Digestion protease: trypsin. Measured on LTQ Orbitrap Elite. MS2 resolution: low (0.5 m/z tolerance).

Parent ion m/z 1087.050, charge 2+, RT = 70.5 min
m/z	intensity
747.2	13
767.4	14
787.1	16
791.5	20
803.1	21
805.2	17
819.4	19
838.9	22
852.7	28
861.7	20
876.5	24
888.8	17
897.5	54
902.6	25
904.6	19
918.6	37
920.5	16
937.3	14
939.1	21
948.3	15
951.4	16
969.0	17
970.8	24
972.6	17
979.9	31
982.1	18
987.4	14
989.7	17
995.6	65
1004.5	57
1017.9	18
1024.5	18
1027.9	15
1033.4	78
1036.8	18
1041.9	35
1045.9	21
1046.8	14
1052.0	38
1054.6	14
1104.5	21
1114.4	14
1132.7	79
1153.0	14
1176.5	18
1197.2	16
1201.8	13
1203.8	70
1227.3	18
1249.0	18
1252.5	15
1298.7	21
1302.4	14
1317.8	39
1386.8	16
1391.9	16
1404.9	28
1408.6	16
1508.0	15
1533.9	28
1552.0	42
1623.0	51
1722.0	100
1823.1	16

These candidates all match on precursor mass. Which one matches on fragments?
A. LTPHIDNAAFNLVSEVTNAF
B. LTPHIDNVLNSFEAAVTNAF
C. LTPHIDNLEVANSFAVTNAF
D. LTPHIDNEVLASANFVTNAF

Answer: C

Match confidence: 99%
What each peak is:
ion	m/z
b(7)+	791.5
b(8)+ +L	904.6
b(10)+ +EV	1132.7
b(11)+ +A	1203.8
b(12)+ +N	1317.8
b(13)+ +S	1404.9
b(14)+ +F	1552.0
b(15)+ +A	1623.0
b(16)+ +V	1722.0
b(16)++	861.7
b(17)+ +T	1823.1
b(13)-H2O+	1386.8
b(14)-H2O+	1533.9